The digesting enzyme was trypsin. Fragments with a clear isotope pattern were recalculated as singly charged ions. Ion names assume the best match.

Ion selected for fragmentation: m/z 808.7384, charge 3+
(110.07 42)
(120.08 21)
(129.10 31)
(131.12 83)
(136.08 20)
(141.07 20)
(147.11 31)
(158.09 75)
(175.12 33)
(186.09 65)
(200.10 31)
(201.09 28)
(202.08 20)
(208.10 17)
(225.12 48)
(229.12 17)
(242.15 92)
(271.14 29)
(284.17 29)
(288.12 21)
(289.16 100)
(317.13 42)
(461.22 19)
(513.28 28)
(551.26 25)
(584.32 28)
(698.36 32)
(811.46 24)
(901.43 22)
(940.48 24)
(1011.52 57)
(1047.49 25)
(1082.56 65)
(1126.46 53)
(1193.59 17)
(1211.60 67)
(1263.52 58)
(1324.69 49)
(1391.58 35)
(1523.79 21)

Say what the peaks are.
imm(H) (110.07), y1-18 (129.10), y1 (147.11), internal-NA-28 (158.09), internal-NA (186.09), internal-AQ (200.10), internal-EA (201.09), b2-17 (225.12), b2 (242.15), internal-AAQ (271.14), y2 (284.17), internal-SEA (288.12), y5 (513.28), y6 (584.32), y7 (698.36), b9 (901.43), y9 (940.48), y10 (1011.52), y11 (1082.56), y12-18 (1193.59), y12 (1211.60), y13 (1324.69), y15 (1523.79)

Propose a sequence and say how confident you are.
LQSEAETAAAQLEAAELNASAAHK
Confidence: almost certain, 99%
Next best: n/a

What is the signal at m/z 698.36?
The peak at m/z 698.36 comes from y7, that is, the last 7 residues (NASAAHK), charge 1+.